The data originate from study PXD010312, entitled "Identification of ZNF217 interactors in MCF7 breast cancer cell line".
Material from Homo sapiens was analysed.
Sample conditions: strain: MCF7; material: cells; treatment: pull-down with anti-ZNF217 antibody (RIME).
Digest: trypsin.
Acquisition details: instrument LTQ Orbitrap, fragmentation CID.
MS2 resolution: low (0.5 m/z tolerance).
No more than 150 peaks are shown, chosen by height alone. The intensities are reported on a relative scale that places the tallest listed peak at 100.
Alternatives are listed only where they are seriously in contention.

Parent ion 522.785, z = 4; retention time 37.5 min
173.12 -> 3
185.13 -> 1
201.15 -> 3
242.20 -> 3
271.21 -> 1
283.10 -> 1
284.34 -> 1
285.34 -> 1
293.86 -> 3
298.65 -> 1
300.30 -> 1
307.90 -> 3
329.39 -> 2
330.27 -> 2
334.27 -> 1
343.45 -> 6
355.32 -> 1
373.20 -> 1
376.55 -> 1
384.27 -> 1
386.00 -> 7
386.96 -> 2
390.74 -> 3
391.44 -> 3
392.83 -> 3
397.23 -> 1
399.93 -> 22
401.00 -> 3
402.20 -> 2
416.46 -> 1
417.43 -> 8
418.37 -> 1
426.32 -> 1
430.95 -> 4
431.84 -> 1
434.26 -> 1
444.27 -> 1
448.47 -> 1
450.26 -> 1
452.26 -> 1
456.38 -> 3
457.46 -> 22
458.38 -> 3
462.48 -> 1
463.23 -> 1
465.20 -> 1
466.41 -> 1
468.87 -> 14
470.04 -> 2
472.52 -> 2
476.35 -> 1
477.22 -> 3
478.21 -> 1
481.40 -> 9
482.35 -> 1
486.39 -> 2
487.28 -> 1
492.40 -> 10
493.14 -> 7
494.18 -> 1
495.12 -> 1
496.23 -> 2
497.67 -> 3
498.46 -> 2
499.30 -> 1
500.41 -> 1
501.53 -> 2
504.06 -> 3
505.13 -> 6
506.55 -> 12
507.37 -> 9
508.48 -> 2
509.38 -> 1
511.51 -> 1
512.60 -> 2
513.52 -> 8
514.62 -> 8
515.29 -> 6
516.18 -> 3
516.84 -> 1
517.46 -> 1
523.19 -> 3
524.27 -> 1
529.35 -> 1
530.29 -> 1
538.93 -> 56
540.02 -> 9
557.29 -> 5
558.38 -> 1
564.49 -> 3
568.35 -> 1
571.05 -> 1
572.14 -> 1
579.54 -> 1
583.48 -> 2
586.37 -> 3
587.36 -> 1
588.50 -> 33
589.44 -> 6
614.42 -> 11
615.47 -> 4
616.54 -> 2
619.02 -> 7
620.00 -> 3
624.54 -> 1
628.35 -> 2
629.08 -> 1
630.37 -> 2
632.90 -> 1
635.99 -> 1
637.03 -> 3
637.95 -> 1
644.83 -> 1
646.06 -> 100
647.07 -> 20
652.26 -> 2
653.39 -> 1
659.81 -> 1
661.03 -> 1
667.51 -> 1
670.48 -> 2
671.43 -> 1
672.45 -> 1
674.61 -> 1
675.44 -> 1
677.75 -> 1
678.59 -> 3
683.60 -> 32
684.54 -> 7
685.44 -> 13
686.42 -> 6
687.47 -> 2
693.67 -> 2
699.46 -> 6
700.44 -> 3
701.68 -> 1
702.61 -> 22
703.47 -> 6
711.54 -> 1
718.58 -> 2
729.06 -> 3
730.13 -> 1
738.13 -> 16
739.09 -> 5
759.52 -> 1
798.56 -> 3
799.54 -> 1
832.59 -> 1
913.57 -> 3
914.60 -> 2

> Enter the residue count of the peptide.
Number of residues: 19.

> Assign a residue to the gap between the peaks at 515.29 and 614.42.
The spacing of 99.13 matches valine (V), whose residue mass is 99.07.

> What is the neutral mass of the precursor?
Multiplying (m/z − 1.00728) by 4 gives a neutral mass of 2087.111 Da.

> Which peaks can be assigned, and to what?
| m/z | ion |
|---|---|
| 417.43 | y7++ |
| 481.40 | y8++ |
| 538.93 | y9++ |
| 588.50 | y10++ |
| 646.06 | y11++ |
| 702.61 | y12++ |
| 468.87 | y12+++ |
| 738.13 | y13++ |
| 492.40 | y13+++ |
| 242.20 | b2 |
| 515.29 | b5 |
| 614.42 | b6 |
| 685.44 | b7 |
| 798.56 | b8 |
| 399.93 | b8++ |
| 913.57 | b9 |
| 457.46 | b9++ |
| 516.18 | b5 isotope |
| 615.47 | b6 isotope |
| 686.42 | b7 isotope |
| 799.54 | b8 isotope |
| 914.60 | b9 isotope |

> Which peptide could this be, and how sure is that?
1. LKSSVVALDVDQPGANYRR, 0.99

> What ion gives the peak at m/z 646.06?
m/z 646.06 represents y11++, namely the last 11 residues (DVDQPGANYRR), charge 2+.